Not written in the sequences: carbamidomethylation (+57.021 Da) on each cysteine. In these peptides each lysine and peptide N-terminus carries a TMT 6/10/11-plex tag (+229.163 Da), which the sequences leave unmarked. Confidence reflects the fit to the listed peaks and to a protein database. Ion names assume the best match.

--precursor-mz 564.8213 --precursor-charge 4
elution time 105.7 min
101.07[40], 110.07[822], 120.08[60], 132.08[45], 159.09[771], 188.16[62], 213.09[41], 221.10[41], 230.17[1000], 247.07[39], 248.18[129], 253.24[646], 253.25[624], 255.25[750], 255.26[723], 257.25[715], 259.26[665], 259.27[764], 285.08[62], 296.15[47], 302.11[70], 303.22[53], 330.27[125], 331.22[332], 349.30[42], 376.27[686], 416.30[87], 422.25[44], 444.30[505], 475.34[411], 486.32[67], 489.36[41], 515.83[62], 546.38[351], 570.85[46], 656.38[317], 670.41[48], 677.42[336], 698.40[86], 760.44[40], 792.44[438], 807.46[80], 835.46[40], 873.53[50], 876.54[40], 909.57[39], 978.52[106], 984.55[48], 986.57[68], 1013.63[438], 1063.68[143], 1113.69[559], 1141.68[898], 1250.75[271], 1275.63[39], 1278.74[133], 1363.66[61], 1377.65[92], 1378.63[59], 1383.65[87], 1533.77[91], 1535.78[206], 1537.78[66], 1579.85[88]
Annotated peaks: y1 376.27 | y2 475.34 | y3 546.38 | y4 677.42 | y5 792.44 | y6 978.52 | b1 331.22 | b2 444.30 | b4 656.38 | b5 1013.63 | b6 1141.68 | b7 1278.74 | b9 1579.85 | a1 303.22 | a2 416.30 | a6 1113.69 | a7 1250.75 | int. PD 213.09 | int. DM 247.07 | int. WD 302.11 | int. KQ 486.32 | int. PDKQ 698.40 | int. PDKQH 835.46 | immonium Q 101.07 | immonium H 110.07 | immonium W 159.09 | intact tag 230.17
Rank 1: TIPDKQHWDMAVK (confidence 0.99)
Modified residues: only the fixed ones | Elemental formula: C94[13C]12H169N22[15N]3O26S | Precursor mass error: -6.4 ppm | Matched intensity: 56% | Bonds covered: 11 of 12 | Observed mass: 2255.256 Da | Residues the ladder does not order: P3-D4

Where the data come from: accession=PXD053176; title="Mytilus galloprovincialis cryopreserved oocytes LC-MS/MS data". Species sampled: Mytilus galloprovincialis. Experimental condition: material: oocytes; multiplexed conditions: seawater control, DMSO 1.5 M, ethylene glycol 1.5 M, each cryoprotectant with flash freezing or monitored slow freezing; fraction: 7. The peptides result from digestion with trypsin. These spectra were measured on LTQ Orbitrap Elite.